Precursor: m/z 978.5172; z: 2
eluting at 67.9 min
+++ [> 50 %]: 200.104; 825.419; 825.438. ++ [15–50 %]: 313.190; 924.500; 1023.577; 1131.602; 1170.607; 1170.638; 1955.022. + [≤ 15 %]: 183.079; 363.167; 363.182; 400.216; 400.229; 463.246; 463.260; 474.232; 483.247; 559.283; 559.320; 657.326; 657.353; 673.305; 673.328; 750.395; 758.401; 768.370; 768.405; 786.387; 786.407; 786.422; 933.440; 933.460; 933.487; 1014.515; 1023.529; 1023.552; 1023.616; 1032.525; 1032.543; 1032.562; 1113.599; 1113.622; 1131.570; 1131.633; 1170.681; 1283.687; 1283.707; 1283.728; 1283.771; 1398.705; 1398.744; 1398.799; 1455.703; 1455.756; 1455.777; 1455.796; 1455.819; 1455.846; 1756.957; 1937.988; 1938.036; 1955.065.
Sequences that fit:
1. AQLSTGDIFVVPAGHPVTF: 50%
2. AQLSTGDLFVVPAGHPVTF: 50%
Interpreted peaks for the first candidate: 825.419 y8, 200.104 b2, 1170.638 y11, 924.500 y9, 313.190 b3, 1131.602 b11, 1455.756 y14, 673.305 b7, 1023.552 y10, 933.460 b9, 1032.543 b10, 1398.744 y13, 1283.707 y12, 183.079 b2-NH3, 463.260 y4, 786.407 b8, 400.216 b4, 1014.515 b10-H2O, 758.401 a8, 1113.599 b11-H2O, 657.326 y6, 483.247 b5-H2O, 1756.957 y17

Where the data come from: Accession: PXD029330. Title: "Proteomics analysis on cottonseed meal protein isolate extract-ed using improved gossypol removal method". Origin (species): Gossypium hirsutum. Sample conditions: material: cottonseed meal protein isolate; treatment: gossypol removal (phosphoric acid in ethanol). Proteins were subjected to digestion with trypsin. The instrument was TripleTOF 6600.